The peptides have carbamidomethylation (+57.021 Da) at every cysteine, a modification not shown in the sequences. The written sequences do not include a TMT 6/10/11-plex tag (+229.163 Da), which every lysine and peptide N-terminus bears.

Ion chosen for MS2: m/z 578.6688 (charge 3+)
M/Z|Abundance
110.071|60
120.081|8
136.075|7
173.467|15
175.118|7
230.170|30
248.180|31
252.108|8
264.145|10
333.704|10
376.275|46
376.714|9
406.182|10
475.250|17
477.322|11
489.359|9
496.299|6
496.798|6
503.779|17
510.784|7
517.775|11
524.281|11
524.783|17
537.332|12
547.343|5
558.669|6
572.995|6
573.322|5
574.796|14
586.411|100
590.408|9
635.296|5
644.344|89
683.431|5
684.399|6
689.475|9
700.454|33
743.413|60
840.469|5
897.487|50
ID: GELDVPGHNPLK
Est. probability: 0.99
Elemental formula: C72[13C]8H130N18[15N]2O22; Error: -1.8 ppm; Intensity explained: 70%; Cleavages seen: 8 of 11; Protein match: Phosphatidylglycerol/phosphatidylinositol transfer protein (CTHT_0030370, G0S3R7); Taxon: Chaetomium thermophilum; Precursor neutral mass: 1732.985 Da; Order not fixed by the main ion series: G1-D4
Annotation: [(110.071, "immonium H"), (230.170, "intact tag"), (252.108, "int HN"), (376.275, "y1"), (406.182, "int PGHN"), (489.359, "y2"), (496.299, "y7^2"), (496.798, "y7^2 isotope"), (517.775, "b8^2"), (572.995, "parent-NH3^3"), (574.796, "b9^2"), (586.411, "y3"), (644.344, "b4"), (683.431, "y4-NH3"), (700.454, "y4"), (743.413, "b5"), (840.469, "b6"), (897.487, "b7")]

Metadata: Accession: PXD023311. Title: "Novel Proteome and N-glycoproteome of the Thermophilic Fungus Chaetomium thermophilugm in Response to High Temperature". The sample under study is from Thermochaetoides thermophila. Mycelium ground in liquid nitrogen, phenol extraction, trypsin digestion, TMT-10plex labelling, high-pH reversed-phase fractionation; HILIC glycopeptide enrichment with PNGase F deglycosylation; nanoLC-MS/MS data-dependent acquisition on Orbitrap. Recorded for this sample: strain: CGMCC 3.17990; material: mycelium; medium: CCM medium; time: 3 days growth; temperature: 30, 50 and 55 °C mixed in one TMT set; fraction: 18. The peptides result from digestion with trypsin. MS instrument: Q Exactive Plus | fragmentation: HCD.